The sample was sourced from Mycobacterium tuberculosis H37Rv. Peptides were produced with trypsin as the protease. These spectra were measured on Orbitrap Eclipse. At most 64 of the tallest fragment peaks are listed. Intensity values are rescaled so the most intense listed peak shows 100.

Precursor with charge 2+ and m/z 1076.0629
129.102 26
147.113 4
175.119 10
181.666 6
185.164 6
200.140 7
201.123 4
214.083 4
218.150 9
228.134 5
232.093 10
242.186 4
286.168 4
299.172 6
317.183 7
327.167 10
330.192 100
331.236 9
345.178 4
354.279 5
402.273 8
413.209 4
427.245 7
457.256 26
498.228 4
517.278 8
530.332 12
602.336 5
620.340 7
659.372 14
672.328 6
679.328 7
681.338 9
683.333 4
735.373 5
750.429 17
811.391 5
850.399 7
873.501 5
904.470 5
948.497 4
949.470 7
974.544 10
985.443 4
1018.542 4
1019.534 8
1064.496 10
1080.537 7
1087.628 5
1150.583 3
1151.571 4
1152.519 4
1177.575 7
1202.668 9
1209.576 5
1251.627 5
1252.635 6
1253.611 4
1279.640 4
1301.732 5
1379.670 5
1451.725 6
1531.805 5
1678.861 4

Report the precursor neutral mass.
The m/z less the proton mass (1.00728), all multiplied by 2, is 2150.111 Da.

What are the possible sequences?
SGSIKFDDVDITTLEGAALAK (firm)

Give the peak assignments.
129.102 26 y1-H2O
147.113 4 y1
175.119 10 ?
181.666 6 ?
185.164 6 ?
200.140 7 y2-H2O
201.123 4 y2-NH3
214.083 4 b3-H2O
218.150 9 y2
228.134 5 ?
232.093 10 b3
242.186 4 ?
286.168 4 ?
299.172 6 ?
317.183 7 a4
327.167 10 b4-H2O
330.192 100 ?
331.236 9 y3
345.178 4 b4
354.279 5 ?
402.273 8 y4
413.209 4 ?
427.245 7 ?
457.256 26 ?
498.228 4 ?
517.278 8 ?
530.332 12 y6
602.336 5 b6-H2O
620.340 7 b6
659.372 14 y7
672.328 6 ?
679.328 7 ?
681.338 9 b13-H2O++
683.333 4 ?
735.373 5 b7
750.429 17 ?
811.391 5 b15++
850.399 7 b8
873.501 5 y9
904.470 5 ?
948.497 4 ?
949.470 7 b9
974.544 10 y10
985.443 4 ?
1018.542 4 ?
1019.534 8 ?
1064.496 10 b10
1080.537 7 ?
1087.628 5 y11
1150.583 3 ?
1151.571 4 ?
1152.519 4 ?
1177.575 7 b11
1202.668 9 y12
1209.576 5 ?
1251.627 5 ?
1252.635 6 ?
1253.611 4 ?
1279.640 4 ?
1301.732 5 y13
1379.670 5 b13
1451.725 6 ?
1531.805 5 y15
1678.861 4 y16

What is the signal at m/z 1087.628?
Ion y11 is the peak at m/z 1087.628: the last 11 residues (ITTLEGAALAK), charge 1+.